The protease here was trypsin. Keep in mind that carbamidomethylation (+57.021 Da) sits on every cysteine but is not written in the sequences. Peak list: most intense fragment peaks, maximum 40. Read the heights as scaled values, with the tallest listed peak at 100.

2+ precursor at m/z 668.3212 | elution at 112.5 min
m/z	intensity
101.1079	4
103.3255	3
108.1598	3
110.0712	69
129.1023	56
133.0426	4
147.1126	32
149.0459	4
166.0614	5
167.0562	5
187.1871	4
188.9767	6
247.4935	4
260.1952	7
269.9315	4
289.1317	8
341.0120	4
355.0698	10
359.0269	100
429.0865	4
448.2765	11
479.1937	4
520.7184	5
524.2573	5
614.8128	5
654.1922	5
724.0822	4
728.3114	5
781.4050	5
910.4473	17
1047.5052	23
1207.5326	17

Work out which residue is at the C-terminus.
That is lysine (K).

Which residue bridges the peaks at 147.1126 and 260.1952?
The gap amounts to 113.0826; the matching residue is leucine or isoleucine (L/I) at residue mass 113.0841.

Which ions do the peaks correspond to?
y1 +K at 147.1126 | y2 +L at 260.1952 | y4 +ST at 448.2765 | y7 +AFD at 781.4050 | y8 +E at 910.4473 | y9 +H at 1047.5052 | y9++ at 524.2573 | y10 +C at 1207.5326 | b2 +KC at 289.1317 | y1-H2O at 129.1023 | b8-H2O++ at 479.1937 | a1 at 101.1079 | imm. H at 110.0712 | imm. C(cam) at 133.0426

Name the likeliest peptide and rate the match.
KCHEAFDSTLK 0.99

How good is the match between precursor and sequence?
With a calculated m/z of 668.3217, the error comes to -0.8 ppm.